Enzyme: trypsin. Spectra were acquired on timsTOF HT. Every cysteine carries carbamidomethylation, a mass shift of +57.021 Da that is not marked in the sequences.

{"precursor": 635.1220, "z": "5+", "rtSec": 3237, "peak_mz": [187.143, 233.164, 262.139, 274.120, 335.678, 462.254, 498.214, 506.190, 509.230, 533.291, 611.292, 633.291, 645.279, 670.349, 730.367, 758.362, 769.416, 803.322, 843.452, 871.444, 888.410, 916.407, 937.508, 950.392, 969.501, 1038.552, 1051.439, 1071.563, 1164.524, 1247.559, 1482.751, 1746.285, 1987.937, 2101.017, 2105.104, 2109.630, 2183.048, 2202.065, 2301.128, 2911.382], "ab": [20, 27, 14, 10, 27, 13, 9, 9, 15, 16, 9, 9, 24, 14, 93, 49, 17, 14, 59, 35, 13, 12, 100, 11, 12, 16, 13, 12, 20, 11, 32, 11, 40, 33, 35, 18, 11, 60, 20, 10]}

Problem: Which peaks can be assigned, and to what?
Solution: 233.164 is a2 | 262.139 is y2 | 274.120 is int(CL) | 335.678 is y6^2+ | 462.254 is y4 | 498.214 is int(LSHC) | 506.190 is int(ACHH) | 533.291 is y5 | 645.279 is b5 | 670.349 is y6 | 730.367 is a6 | 758.362 is b6 | 769.416 is y7 | 843.452 is a7 | 871.444 is b7 | 937.508 is y9 | 1038.552 is y10 | 1071.563 is b9 | 1482.751 is y14 | 1987.937 is y18 | 2101.017 is y19 | 2202.065 is y20 | 2301.128 is y21

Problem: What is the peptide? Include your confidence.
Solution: FLSHCLLVTLACHHPAEFTPAVHASLDK [99%]